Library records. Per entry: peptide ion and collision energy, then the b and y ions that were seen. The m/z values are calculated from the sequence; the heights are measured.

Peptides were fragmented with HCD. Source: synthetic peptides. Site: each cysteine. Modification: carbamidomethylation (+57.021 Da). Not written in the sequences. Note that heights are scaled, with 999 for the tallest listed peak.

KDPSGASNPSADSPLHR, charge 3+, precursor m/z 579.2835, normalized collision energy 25
    175.119=70 (y(1))
    244.129=250 (b(2))
    261.661=90 (y(4) 2+)
    278.640=10 (b(6) 2+)
    305.177=180 (y(5) 2+)
    312.178=40 (y(2))
    362.690=50 (y(6) 2+)
    379.177=50 (b(8) 2+)
    398.209=70 (y(7) 2+)
    425.262=20 (y(3))
    427.704=70 (b(9) 2+)
    428.214=30 (b(4))
    471.220=110 (b(10) 2+)
    485.235=30 (b(5))
    490.251=699 (y(9) 2+)
    506.738=30 (b(11) 2+)
    522.315=310 (y(4))
    547.273=40 (y(10) 2+)
    556.273=70 (b(6))
    564.252=80 (b(12) 2+)
    590.789=30 (y(11) 2+)
    607.768=80 (b(13) 2+)
    609.347=250 (y(5))
    626.307=20 (y(12) 2+)
    643.305=80 (b(7))
    654.818=50 (y(13) 2+)
    698.334=50 (y(14) 2+)
    724.374=420 (y(6))
    746.861=999 (y(15) 2+)
    757.348=539 (b(8))
    781.366=50 (b(16) 2+)
    795.411=380 (y(7))
    804.374=280 (y(16) 2+)
    882.443=120 (y(8))
    941.432=40 (b(10))
    979.496=150 (y(9))
    1012.469=20 (b(11))
    1093.538=10 (y(10))
    1127.496=50 (b(12))
    1214.528=20 (b(13))

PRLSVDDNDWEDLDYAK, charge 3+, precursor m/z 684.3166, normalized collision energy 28
    147.113=170 (y(1))
    218.150=160 (y(2))
    254.161=30 (b(2))
    334.690=40 (b(6) 2+)
    381.213=280 (y(3))
    392.203=60 (b(7) 2+)
    449.225=110 (b(8) 2+)
    454.277=60 (b(4))
    496.240=210 (y(4))
    506.738=470 (b(9) 2+)
    520.240=40 (y(8) 2+)
    553.346=190 (b(5))
    599.778=140 (b(10) 2+)
    609.324=230 (y(5))
    668.373=210 (b(6))
    721.813=130 (b(12) 2+)
    724.351=839 (y(6))
    783.400=340 (b(7))
    853.394=999 (y(7))
    897.442=160 (b(8))
    1012.469=839 (b(9))
    1039.473=360 (y(8))
    1154.500=40 (y(9))
    1198.549=120 (b(10))

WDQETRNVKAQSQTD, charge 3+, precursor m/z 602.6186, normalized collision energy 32
    134.045=430 (y(1))
    235.092=999 (y(2))
    302.114=160 (b(2))
    430.172=30 (b(3))
    559.215=30 (b(4))
    579.289=60 (b(9) 2+)
    614.807=90 (b(10) 2+)
    624.321=100 (y(11) 2+)
    649.279=40 (y(6))
    678.836=90 (b(11) 2+)
    688.842=140 (y(12) 2+)
    722.352=220 (b(12) 2+)
    752.871=290 (y(13) 2+)
    777.374=130 (y(7))
    786.382=170 (b(13) 2+)
    810.385=599 (y(14) 2+)
    930.406=50 (b(7))
    1029.475=200 (b(8))
    1157.570=40 (b(9))

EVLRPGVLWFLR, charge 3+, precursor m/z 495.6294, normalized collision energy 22
    175.119=20 (y(1))
    218.139=30 (y(3) 2+)
    229.118=40 (b(2))
    288.203=90 (y(2))
    311.179=220 (y(4) 2+)
    367.721=270 (y(5) 2+)
    376.227=10 (b(7) 2+)
    432.769=30 (b(8) 2+)
    435.271=539 (y(3))
    494.292=140 (y(8) 2+)
    525.808=20 (b(9) 2+)
    572.343=120 (y(9) 2+)
    621.351=999 (y(4))
    628.885=480 (y(10) 2+)
    678.419=20 (y(11) 2+)
    734.435=529 (y(5))
    751.446=90 (b(7))
    864.530=50 (b(8))
    987.577=20 (y(8))

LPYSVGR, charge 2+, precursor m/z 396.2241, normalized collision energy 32
    175.119=50 (y(1))
    211.144=50 (b(2))
    232.140=40 (y(2))
    331.209=60 (y(3))
    339.682=470 (y(6) 2+)
    418.241=799 (y(4))
    581.304=999 (y(5))
    678.357=410 (y(6))

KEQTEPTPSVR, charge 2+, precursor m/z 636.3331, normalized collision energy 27
    175.119=80 (y(1))
    258.145=70 (b(2))
    328.690=20 (y(6) 2+)
    386.203=90 (b(3))
    458.272=120 (y(4))
    487.251=40 (b(4))
    507.764=40 (y(9) 2+)
    559.320=20 (y(5))
    572.286=40 (y(10) 2+)
    616.294=350 (b(5))
    656.373=999 (y(6))
    785.415=150 (y(7))
    814.394=60 (b(7))
    886.463=250 (y(8))
    998.479=20 (b(9))
    1014.521=280 (y(9))
    1097.547=40 (b(10))
    1143.564=270 (y(10))

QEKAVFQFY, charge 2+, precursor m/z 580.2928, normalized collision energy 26
    182.081=470 (y(1))
    258.108=50 (b(2))
    329.150=999 (y(2))
    352.192=30 (b(6) 2+)
    386.203=10 (b(3))
    416.222=230 (b(7) 2+)
    457.208=60 (y(3))
    489.756=170 (b(8) 2+)
    556.309=130 (b(5))
    604.277=70 (y(4))
    703.377=160 (b(6))
    831.436=490 (b(7))
    902.477=80 (y(7))
    978.504=100 (b(8))
    1031.520=10 (y(8))

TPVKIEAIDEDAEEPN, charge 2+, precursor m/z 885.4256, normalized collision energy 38
    133.061=180 (y(1))
    199.108=60 (b(2))
    230.114=999 (y(2))
    298.176=80 (b(3))
    359.156=10 (y(3))
    426.271=80 (b(4))
    484.277=30 (b(9) 2+)
    539.355=80 (b(5))
    606.311=30 (b(11) 2+)
    668.398=60 (b(6))
    739.435=90 (b(7))
    852.519=50 (b(8))
    967.546=20 (b(9))
    1096.589=10 (b(10))
    1211.615=20 (b(11))